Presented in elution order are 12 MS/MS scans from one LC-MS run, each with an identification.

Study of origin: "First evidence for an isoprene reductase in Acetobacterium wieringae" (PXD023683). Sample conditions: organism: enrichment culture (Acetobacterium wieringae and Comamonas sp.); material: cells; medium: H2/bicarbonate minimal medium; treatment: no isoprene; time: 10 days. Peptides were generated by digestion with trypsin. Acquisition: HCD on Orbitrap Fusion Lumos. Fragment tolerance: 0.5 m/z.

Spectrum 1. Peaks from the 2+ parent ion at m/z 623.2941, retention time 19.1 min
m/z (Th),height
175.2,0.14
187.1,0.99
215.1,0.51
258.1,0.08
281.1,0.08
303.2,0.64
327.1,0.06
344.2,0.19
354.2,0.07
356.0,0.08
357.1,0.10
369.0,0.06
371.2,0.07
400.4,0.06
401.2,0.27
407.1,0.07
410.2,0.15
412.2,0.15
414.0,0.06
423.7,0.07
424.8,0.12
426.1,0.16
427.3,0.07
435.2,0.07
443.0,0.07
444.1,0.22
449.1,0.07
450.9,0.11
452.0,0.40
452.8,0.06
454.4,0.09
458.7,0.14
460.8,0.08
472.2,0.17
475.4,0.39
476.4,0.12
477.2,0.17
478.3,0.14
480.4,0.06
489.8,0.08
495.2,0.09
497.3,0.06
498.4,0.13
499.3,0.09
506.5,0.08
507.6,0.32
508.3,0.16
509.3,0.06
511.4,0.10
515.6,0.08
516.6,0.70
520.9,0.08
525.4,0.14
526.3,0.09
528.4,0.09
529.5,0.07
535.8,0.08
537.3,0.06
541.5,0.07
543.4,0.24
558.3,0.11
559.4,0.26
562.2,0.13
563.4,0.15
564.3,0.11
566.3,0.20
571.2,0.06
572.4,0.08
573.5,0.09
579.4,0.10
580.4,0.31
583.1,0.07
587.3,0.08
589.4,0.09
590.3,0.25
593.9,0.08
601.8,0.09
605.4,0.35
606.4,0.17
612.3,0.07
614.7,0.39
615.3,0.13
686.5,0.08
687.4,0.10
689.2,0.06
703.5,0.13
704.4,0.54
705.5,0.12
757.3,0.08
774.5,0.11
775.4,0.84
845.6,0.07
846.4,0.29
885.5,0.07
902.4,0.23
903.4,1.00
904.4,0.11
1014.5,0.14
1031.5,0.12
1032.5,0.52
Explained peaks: 175.2 = y1 | 187.1 = a2 | 215.1 = b2 | 303.2 = y2 | 344.2 = b3 | 400.4 = y3-18 | 401.2 = b4 | 452.0 = y9^2 | 472.2 = b5 | 475.4 = y4 | 476.4 = y4+i | 516.6 = y10^2 | 543.4 = b6 | 572.4 = y5-17 | 589.4 = y5 | 614.7 = precursor-18^2 | 686.5 = y6-17 | 703.5 = y6 | 757.3 = y7-17 | 774.5 = y7 | 845.6 = y8 | 885.5 = y9-17 | 902.4 = y9 | 1014.5 = y10-17 | 1031.5 = y10
Candidates, best first:
1) DVEGAANNGDKR [secure, 99%]

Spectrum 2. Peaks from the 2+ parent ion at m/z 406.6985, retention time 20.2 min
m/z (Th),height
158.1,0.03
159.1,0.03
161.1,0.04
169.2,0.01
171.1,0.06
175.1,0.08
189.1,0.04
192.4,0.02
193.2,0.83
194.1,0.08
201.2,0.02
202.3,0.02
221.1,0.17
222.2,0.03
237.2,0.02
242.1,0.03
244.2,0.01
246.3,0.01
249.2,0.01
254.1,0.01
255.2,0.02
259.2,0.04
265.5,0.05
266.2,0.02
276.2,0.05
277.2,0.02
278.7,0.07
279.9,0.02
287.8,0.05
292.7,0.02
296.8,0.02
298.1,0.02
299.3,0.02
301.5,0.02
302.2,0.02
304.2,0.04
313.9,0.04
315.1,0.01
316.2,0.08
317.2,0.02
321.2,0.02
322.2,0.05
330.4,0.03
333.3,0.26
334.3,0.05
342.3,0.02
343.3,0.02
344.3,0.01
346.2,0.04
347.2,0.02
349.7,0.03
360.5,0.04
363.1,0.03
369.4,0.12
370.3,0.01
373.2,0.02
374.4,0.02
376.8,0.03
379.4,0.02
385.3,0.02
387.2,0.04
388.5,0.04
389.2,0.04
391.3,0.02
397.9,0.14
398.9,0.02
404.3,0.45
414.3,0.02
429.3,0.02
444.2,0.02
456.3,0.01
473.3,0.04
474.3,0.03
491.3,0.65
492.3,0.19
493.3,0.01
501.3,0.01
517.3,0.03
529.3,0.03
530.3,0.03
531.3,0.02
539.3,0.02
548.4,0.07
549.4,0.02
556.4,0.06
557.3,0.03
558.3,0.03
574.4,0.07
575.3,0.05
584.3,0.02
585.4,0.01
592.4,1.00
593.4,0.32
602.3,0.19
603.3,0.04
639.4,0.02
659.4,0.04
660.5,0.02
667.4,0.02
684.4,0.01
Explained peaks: 158.1 = y1-17 | 175.1 = y1 | 193.2 = a2 | 221.1 = b2 | 259.2 = y2-17 | 276.2 = y2 | 304.2 = b3-18 | 316.2 = y3-17 | 322.2 = b3 | 333.3 = y3 | 369.4 = y7-18^2 | 387.2 = y4-17 | 391.3 = b4-18 | 397.9 = precursor-18^2 | 404.3 = y4 | 473.3 = y5-18 | 491.3 = y5 | 492.3 = y5+i | 574.4 = y6-18 | 592.4 = y6 | 593.4 = y6+i
Candidates, best first:
1) GYTSAGTR [secure, 99%]

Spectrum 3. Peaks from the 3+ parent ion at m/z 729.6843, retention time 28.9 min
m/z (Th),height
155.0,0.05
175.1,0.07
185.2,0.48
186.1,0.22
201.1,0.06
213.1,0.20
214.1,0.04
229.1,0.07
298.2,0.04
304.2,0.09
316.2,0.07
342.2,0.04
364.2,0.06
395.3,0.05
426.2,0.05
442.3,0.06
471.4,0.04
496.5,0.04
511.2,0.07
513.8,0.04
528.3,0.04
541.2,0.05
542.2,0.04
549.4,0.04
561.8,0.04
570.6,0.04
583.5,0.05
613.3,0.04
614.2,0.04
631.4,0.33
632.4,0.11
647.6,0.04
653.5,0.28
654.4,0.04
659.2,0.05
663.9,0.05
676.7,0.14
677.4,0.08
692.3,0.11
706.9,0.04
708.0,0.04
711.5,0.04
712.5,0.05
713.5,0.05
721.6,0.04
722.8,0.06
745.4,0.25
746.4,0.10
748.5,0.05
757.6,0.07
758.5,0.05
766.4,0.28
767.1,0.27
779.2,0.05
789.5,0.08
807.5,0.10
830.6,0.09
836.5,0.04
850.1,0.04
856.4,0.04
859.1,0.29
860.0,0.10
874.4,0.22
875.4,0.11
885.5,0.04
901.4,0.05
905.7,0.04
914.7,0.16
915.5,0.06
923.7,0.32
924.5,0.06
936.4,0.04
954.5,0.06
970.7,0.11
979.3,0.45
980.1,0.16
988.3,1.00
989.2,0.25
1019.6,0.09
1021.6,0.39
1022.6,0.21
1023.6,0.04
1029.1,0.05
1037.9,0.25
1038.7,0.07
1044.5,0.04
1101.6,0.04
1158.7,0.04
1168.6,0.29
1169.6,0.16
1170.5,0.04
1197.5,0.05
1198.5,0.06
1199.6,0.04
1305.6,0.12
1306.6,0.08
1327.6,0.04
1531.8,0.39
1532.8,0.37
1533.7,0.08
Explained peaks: 175.1 = y1 | 185.2 = a2 | 213.1 = b2 | 304.2 = y2 | 316.2 = y5^2 | 342.2 = b3 | 471.4 = b4 | 528.3 = b5 | 613.3 = y5-18 | 631.4 = y5 | 632.4 = y5+i | 653.5 = y10^2 | 692.3 = y17^3 | 745.4 = y6 | 746.4 = y6+i | 766.4 = y12^2 | 830.6 = y13^2 | 856.4 = y7-18 | 859.1 = y14^2 | 874.4 = y7 | 875.4 = y7+i | 914.7 = y15-18^2 | 923.7 = y15^2 | 988.3 = y16^2 | 1019.6 = b9 | 1021.6 = y8 | 1022.6 = y8+i | 1037.9 = y17^2 | 1168.6 = y9 | 1169.6 = y9+i | 1305.6 = y10 | 1306.6 = y10+i | 1531.8 = y12 | 1532.8 = y12+i
Candidates, best first:
1) IVEEGKPEHFFENPTEER [secure, 99%]

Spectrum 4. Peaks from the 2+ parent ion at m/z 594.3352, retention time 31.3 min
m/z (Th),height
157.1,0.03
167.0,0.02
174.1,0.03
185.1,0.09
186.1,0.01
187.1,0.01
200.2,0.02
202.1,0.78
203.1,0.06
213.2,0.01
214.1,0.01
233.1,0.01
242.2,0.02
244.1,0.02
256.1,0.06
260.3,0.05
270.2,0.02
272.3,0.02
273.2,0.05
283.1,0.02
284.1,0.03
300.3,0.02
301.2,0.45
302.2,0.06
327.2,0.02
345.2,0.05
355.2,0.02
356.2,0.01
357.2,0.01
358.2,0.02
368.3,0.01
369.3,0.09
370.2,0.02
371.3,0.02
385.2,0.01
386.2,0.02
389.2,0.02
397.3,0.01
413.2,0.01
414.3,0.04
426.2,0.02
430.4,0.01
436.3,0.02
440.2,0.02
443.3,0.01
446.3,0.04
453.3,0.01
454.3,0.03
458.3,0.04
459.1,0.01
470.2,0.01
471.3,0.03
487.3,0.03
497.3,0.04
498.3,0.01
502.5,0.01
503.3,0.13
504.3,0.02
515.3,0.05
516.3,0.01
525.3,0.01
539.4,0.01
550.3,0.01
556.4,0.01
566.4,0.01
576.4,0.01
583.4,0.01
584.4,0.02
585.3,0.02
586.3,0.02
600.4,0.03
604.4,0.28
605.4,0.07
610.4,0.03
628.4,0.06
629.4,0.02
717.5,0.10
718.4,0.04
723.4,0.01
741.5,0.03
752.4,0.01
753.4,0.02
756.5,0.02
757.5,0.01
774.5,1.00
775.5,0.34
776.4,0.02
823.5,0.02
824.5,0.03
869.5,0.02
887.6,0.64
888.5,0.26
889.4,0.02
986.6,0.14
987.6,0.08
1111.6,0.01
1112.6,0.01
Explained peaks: 174.1 = a2 | 185.1 = b2-17 | 202.1 = b2 | 260.3 = y2 | 273.2 = a3 | 284.1 = b3-17 | 301.2 = b3 | 386.2 = a4 | 389.2 = y3 | 414.3 = b4 | 446.3 = y4 | 454.3 = b5-17 | 471.3 = b5 | 503.3 = y5 | 504.3 = y5+i | 584.4 = b6 | 604.4 = y6 | 605.4 = y6+i | 717.5 = y7 | 718.4 = y7+i | 756.5 = y8-18 | 757.5 = y8-18+i | 774.5 = y8 | 775.5 = y8+i | 887.6 = y9 | 888.5 = y9+i | 986.6 = y10 | 987.6 = y10+i
Candidates, best first:
1) SNVIGITGGEIK [secure, 99%]

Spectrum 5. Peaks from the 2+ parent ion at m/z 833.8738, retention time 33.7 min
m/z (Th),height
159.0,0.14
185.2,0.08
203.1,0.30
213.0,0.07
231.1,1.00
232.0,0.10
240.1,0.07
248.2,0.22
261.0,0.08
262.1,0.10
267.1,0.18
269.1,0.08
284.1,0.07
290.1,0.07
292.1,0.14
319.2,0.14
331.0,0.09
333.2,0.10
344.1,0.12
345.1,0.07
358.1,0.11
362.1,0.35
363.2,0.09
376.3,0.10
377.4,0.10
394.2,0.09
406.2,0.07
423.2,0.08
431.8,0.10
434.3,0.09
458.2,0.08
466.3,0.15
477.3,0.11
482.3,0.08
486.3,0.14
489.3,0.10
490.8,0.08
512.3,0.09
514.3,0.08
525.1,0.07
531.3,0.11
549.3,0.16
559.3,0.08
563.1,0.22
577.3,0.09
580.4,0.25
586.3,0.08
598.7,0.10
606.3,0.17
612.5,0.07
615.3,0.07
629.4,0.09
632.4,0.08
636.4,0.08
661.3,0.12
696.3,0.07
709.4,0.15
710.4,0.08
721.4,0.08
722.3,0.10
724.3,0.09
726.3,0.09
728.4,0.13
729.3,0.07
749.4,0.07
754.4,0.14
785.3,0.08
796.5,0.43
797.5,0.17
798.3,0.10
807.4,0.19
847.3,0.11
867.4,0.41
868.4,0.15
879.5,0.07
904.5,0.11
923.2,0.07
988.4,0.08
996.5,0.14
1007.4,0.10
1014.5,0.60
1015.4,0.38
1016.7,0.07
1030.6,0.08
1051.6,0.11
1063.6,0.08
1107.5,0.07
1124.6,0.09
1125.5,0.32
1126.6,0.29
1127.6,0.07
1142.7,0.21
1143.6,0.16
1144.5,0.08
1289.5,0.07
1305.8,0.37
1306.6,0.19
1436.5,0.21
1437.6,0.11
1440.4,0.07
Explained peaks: 203.1 = a2 | 213.0 = b2-18 | 231.1 = b2 | 248.2 = y2 | 319.2 = y3 | 344.1 = b3-18 | 362.1 = b3 | 363.2 = b3+i | 434.3 = y8^2 | 466.3 = y4 | 525.1 = b4 | 580.4 = y5 | 636.4 = b5-17 | 709.4 = y6 | 710.4 = y6+i | 796.5 = y7 | 797.5 = y7+i | 867.4 = y8 | 868.4 = y8+i | 996.5 = y9-18 | 1014.5 = y9 | 1015.4 = y9+i | 1124.6 = y10-18 | 1125.5 = y10-17 | 1126.6 = y10-17+i | 1142.7 = y10 | 1143.6 = y10+i | 1305.8 = y11 | 1306.6 = y11+i | 1436.5 = y12 | 1437.6 = y12+i
Candidates, best first:
1) TEMYQFASENFATK [secure, 99%]

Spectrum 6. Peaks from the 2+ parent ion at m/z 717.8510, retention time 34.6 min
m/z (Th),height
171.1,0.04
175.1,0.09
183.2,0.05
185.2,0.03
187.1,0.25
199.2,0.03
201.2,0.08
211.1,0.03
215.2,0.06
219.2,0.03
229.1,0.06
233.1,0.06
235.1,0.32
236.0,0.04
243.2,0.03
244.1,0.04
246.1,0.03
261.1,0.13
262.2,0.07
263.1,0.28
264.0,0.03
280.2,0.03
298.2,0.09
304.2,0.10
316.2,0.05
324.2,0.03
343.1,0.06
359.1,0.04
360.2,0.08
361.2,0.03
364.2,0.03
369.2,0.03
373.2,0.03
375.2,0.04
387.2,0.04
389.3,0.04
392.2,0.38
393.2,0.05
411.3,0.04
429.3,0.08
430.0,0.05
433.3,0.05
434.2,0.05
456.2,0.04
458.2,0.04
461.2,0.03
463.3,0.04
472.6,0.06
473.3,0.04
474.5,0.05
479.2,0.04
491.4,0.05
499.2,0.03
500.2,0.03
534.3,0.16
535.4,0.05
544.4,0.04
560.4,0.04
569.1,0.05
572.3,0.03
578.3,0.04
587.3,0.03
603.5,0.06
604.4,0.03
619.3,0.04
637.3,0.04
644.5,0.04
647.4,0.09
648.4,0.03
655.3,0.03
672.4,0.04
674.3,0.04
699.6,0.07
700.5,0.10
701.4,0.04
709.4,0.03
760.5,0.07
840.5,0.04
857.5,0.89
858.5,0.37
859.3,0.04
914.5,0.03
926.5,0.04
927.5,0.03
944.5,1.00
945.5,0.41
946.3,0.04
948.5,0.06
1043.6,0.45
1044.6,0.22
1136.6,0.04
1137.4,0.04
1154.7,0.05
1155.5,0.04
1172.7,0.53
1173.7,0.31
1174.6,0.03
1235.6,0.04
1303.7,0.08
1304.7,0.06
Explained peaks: 175.1 = y1 | 235.1 = a2 | 263.1 = b2 | 304.2 = y2 | 364.2 = a3 | 392.2 = b3 | 393.2 = b3+i | 429.3 = y7^2 | 433.3 = y3 | 463.3 = a4 | 473.3 = b4-18 | 491.4 = b4 | 534.3 = y4 | 535.4 = y4+i | 560.4 = b5-18 | 578.3 = b5 | 647.4 = y5 | 648.4 = y5+i | 760.5 = y6 | 840.5 = y7-17 | 857.5 = y7 | 858.5 = y7+i | 926.5 = y8-18 | 944.5 = y8 | 945.5 = y8+i | 1043.6 = y9 | 1044.6 = y9+i | 1154.7 = y10-18 | 1172.7 = y10 | 1173.7 = y10+i | 1303.7 = y11 | 1304.7 = y11+i
Candidates, best first:
1) MMEVSPLITEER [secure, 99%]

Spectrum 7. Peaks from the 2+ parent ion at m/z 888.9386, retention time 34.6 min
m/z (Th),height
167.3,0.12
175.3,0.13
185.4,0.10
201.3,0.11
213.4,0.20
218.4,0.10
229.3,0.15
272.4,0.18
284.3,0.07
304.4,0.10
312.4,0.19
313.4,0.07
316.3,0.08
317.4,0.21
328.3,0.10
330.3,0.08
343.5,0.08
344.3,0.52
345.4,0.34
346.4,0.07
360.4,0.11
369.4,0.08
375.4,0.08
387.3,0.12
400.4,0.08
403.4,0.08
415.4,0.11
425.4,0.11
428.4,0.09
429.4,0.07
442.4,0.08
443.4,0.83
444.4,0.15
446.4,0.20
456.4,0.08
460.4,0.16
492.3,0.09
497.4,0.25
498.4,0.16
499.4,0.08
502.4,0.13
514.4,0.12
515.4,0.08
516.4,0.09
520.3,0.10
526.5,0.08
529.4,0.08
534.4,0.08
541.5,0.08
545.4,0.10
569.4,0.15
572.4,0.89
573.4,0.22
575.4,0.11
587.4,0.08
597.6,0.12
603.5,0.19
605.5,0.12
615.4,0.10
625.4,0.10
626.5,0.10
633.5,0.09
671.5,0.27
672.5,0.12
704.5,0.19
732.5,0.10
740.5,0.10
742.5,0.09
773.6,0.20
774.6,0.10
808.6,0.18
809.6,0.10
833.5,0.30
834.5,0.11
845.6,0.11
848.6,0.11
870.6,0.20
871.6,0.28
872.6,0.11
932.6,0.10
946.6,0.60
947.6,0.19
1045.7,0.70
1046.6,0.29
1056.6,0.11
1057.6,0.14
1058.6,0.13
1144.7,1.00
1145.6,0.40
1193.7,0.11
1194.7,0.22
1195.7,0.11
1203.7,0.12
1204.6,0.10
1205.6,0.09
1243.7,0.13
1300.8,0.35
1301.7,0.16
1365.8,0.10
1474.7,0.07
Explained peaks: 175.3 = y1 | 201.3 = b2 | 312.4 = b3-18 | 328.3 = y3-17 | 330.3 = b3 | 442.4 = y4-18 | 443.4 = y4-17 | 444.4 = y4-17+i | 460.4 = y4 | 516.4 = b5-18 | 534.4 = b5 | 575.4 = y5 | 605.5 = a6 | 615.4 = b6-18 | 633.5 = b6 | 704.5 = y6 | 732.5 = b7 | 833.5 = y7 | 834.5 = y7+i | 946.6 = y8 | 947.6 = y8+i | 1045.7 = y9 | 1046.6 = y9+i | 1144.7 = y10 | 1145.6 = y10+i | 1243.7 = y11 | 1300.8 = y12 | 1301.7 = y12+i
Candidates, best first:
1) LSEM[Oxidation]GVVVLEEDDGIR [secure, 99%]

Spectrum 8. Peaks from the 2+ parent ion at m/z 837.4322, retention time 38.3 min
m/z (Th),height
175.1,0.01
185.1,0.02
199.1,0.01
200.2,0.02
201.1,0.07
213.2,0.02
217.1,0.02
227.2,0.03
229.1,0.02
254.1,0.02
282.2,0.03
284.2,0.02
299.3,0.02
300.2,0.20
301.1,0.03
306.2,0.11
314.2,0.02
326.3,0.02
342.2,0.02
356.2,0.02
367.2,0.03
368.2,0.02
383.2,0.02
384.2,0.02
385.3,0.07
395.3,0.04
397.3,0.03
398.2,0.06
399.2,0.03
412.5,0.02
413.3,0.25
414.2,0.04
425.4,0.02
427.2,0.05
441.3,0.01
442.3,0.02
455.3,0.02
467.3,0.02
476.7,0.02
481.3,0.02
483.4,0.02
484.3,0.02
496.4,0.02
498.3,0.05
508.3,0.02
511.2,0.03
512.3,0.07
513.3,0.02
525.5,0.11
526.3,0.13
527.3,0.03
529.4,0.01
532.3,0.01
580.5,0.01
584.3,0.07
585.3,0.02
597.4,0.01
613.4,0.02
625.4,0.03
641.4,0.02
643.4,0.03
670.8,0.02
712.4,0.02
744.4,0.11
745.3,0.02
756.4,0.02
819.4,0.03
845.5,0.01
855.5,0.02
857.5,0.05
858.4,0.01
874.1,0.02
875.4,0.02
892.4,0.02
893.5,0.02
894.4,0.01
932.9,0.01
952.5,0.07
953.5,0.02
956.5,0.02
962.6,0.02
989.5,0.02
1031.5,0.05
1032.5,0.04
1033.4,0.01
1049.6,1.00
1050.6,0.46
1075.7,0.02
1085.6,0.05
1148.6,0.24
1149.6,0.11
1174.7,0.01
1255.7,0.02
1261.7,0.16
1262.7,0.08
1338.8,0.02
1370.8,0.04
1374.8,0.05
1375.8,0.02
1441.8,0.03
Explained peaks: 201.1 = b2 | 282.2 = b3-18 | 300.2 = b3 | 306.2 = y2 | 385.3 = a4 | 395.3 = b4-18 | 413.3 = b4 | 414.2 = b4+i | 476.7 = y8^2 | 498.3 = a5 | 508.3 = b5-18 | 525.5 = y9^2 | 526.3 = b5 | 527.3 = b5+i | 584.3 = y4 | 585.3 = y4+i | 625.4 = b6 | 756.4 = y6 | 952.5 = y8 | 953.5 = y8+i | 1031.5 = y9-18 | 1049.6 = y9 | 1050.6 = y9+i | 1148.6 = y10 | 1149.6 = y10+i | 1261.7 = y11 | 1262.7 = y11+i | 1374.8 = y12 | 1375.8 = y12+i
Candidates, best first:
1) EAVIIVPPVGDYDMR [secure, 99%]

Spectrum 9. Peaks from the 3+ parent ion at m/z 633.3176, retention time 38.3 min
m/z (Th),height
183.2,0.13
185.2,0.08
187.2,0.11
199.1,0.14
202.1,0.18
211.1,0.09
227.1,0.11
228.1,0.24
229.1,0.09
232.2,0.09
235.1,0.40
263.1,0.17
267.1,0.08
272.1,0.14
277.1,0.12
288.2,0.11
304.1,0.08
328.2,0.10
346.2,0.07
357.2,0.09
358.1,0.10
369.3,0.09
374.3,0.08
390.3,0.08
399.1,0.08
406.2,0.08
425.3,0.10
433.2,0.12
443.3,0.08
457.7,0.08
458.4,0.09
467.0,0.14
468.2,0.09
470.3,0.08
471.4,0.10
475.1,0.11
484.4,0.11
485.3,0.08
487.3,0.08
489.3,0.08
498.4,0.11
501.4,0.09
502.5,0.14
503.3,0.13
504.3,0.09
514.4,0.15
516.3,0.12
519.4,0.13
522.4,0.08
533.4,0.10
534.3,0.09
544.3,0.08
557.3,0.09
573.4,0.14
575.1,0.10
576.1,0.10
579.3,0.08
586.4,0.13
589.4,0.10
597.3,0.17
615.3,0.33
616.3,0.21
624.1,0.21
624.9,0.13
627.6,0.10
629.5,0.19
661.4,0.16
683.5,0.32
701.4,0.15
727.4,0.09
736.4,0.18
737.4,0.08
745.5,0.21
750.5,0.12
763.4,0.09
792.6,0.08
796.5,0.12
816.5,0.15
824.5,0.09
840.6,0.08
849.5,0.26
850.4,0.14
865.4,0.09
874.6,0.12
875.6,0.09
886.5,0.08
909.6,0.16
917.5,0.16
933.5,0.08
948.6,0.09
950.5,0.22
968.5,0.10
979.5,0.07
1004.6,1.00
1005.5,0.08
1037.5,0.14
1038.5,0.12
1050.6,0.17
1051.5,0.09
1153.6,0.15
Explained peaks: 199.1 = b2-17 | 272.1 = y2 | 425.3 = b7^2 | 514.4 = y4 | 573.4 = b5 | 661.4 = y5 | 736.4 = b6 | 737.4 = b6+i | 792.6 = y6 | 849.5 = b7 | 850.4 = b7+i | 933.5 = y8-17 | 948.6 = b8 | 950.5 = y8
Candidates, best first:
1) KSDIEYLVGTMM[Oxidation]EIPR [probable, 85%]
2) KSDIEYLVGTM[Oxidation]MEIPR [outside chance, 10%]
The fragments leave the site open.

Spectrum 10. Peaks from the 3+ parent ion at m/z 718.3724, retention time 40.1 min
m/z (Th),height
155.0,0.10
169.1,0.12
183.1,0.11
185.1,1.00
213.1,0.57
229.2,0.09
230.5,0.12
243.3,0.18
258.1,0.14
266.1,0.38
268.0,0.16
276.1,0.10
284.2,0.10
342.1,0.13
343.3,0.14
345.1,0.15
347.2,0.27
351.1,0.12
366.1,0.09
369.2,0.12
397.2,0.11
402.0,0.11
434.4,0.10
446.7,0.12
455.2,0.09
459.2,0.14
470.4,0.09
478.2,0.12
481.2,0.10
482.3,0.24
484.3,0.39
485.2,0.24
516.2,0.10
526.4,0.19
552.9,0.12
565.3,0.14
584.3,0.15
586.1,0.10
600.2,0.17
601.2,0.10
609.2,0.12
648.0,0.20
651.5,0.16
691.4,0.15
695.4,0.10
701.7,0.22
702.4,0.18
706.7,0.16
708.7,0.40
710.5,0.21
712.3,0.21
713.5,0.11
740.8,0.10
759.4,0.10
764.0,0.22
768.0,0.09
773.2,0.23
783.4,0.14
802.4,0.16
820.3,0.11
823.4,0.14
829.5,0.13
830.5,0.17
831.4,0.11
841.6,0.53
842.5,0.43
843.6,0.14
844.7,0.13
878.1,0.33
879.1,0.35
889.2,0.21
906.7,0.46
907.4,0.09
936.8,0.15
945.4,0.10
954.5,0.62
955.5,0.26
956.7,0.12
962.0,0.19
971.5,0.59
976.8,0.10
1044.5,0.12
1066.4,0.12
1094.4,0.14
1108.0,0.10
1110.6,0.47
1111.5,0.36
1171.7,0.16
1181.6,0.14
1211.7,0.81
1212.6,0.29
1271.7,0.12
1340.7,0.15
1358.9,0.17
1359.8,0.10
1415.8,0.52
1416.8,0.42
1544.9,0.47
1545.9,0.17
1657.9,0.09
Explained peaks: 185.1 = a2 | 213.1 = b2 | 276.1 = y2 | 342.1 = b3 | 347.2 = y3 | 484.3 = y4 | 648.0 = b13-18^2 or y18^3 | 695.4 = y6-17 | 708.7 = y13^2 | 710.5 = a7 | 712.3 = y6 | 773.2 = y14^2 | 829.5 = y15^2 | 841.6 = y7 | 878.1 = y16^2 | 906.7 = y17^2 | 954.5 = y8 | 955.5 = y8+i | 971.5 = y18^2 | 1110.6 = y10 | 1111.5 = y10+i | 1211.7 = y11 | 1212.6 = y11+i | 1340.7 = y12-18 | 1358.9 = y12 | 1359.8 = y12+i | 1415.8 = y13 | 1416.8 = y13+i | 1544.9 = y14 | 1545.9 = y14+i | 1657.9 = y15
Candidates, best first:
1) VIEGPLEGFTGVIEEVHAEK [secure, 99%]

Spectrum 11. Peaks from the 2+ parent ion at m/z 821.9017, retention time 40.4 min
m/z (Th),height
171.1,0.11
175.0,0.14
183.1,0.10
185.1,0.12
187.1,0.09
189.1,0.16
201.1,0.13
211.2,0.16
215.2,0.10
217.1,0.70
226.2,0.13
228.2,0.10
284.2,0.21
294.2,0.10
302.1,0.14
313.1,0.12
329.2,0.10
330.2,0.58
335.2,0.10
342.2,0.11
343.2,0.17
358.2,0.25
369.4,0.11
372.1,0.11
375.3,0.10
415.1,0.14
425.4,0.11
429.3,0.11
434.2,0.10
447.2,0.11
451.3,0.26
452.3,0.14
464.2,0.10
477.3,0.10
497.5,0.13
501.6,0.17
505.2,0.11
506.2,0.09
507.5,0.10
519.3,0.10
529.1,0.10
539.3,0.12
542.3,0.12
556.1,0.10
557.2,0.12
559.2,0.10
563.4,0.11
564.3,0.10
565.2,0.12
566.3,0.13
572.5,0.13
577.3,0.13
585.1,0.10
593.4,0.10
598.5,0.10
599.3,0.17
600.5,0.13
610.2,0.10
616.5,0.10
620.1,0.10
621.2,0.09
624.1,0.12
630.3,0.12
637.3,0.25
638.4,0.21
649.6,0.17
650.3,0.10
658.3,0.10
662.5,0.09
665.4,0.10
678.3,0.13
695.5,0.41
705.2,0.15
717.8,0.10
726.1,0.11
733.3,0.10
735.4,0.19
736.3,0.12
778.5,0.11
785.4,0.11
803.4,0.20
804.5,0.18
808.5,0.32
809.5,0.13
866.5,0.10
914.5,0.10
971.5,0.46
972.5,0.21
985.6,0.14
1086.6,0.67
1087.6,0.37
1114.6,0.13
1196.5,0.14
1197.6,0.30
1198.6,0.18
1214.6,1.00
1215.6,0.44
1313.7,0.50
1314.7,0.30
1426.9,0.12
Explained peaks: 189.1 = a2 | 217.1 = b2 | 302.1 = a3 | 330.2 = b3 | 429.3 = b4 | 451.3 = y3 | 539.3 = b5-18 | 557.2 = b5 | 566.3 = y4 | 695.5 = y5 | 778.5 = y12^2 | 808.5 = y6 | 809.5 = y6+i | 971.5 = y7 | 972.5 = y7+i | 1086.6 = y8 | 1087.6 = y8+i | 1197.6 = y9-17 | 1198.6 = y9-17+i | 1214.6 = y9 | 1215.6 = y9+i | 1313.7 = y10 | 1314.7 = y10+i
Candidates, best first:
1) SEIVQDYIEDYLR [secure, 99%]

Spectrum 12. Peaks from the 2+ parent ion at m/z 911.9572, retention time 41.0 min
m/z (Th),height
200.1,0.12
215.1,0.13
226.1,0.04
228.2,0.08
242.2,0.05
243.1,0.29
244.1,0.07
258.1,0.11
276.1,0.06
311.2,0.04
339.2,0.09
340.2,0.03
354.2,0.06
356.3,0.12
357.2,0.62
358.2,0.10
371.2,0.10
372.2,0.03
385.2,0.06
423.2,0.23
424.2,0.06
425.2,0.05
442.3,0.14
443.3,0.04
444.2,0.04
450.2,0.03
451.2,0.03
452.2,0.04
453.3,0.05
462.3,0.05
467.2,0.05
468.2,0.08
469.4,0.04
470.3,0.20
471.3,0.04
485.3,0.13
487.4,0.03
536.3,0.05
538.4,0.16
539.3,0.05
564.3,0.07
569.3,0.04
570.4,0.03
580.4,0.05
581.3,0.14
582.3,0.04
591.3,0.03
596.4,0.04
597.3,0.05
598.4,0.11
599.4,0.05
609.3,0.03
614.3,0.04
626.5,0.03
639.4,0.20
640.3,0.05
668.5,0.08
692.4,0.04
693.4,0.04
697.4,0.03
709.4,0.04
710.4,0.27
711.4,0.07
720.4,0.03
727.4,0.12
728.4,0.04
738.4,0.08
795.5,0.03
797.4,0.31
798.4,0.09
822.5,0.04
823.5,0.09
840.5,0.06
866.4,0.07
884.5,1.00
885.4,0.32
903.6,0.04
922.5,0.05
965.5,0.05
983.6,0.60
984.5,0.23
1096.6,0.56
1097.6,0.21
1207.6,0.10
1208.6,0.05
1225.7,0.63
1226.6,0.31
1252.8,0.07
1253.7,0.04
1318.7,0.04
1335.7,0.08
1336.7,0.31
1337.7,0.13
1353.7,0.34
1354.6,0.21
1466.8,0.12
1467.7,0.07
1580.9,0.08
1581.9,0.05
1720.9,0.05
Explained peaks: 215.1 = a2 | 243.1 = b2 | 276.1 = y2 | 339.2 = b3-18 | 357.2 = b3 | 358.2 = b3+i | 423.2 = y3 | 424.2 = y3+i | 442.3 = a4 | 452.2 = b4-18 | 453.3 = b4-17 | 470.3 = b4 | 471.3 = b4+i | 538.4 = y4 | 539.3 = y4+i | 580.4 = b5-18 | 581.3 = b5-17 | 582.3 = b5-17+i | 598.4 = b5 | 599.4 = b5+i | 639.4 = y5 | 640.3 = y5+i | 668.5 = y12-18^2 | 692.4 = y6-18 | 709.4 = b6-18 | 710.4 = y6 or b6-17 | 727.4 = b6 | 728.4 = b6+i | 797.4 = y7 | 798.4 = y7+i | 822.5 = b7-18 | 823.5 = b7-17 | 840.5 = b7 | 866.4 = y8-18 | 884.5 = y8 | 885.4 = y8+i | 922.5 = b8-17 | 965.5 = y9-18 | 983.6 = y9 | 984.5 = y9+i | 1096.6 = y10 | 1097.6 = y10+i | 1207.6 = y11-18 | 1225.7 = y11 | 1226.6 = y11+i | 1335.7 = y12-18 | 1336.7 = y12-17 | 1337.7 = y12-17+i | 1353.7 = y12 | 1354.6 = y12+i | 1466.8 = y13 | 1467.7 = y13+i | 1580.9 = y14 | 1581.9 = y14+i
Candidates, best first:
1) LENLQELVSSATDFEK [secure, 99%]